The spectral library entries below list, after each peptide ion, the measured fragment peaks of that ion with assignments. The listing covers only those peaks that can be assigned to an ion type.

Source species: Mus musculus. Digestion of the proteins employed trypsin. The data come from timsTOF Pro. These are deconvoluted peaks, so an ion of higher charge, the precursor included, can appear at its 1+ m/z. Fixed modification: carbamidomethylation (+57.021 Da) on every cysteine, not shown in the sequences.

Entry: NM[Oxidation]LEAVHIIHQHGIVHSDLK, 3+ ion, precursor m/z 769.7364
262.083 28 b2
503.275 26 y9++
567.307 32 y10++
599.312 34 y5
866.983 33 y15++
1115.594 24 y10-H2O
1174.597 30 b10
1383.742 35 y12
1633.886 89 y14
1803.991 122 y16
1915.028 32 y17-H2O
1933.036 114 y17
2028.101 28 y18-H2O
2046.123 140 y18
2307.201 999 parent
Confidence: almost certain

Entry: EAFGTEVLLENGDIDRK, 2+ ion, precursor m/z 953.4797
303.211 20 y2
348.154 49 b3
488.210 12 b5-H2O
531.321 22 y4
635.266 16 b6
716.324 25 b7-H2O
734.336 11 b7
751.397 11 y13++
817.413 47 y7
847.417 18 b8
946.454 76 y8
1059.536 29 y9
1172.623 19 y10
1558.803 20 y14
1687.856 11 y15-H2O
1705.869 51 y15
1758.896 13 y16-H2O
1905.950 999 parent
Confidence: almost certain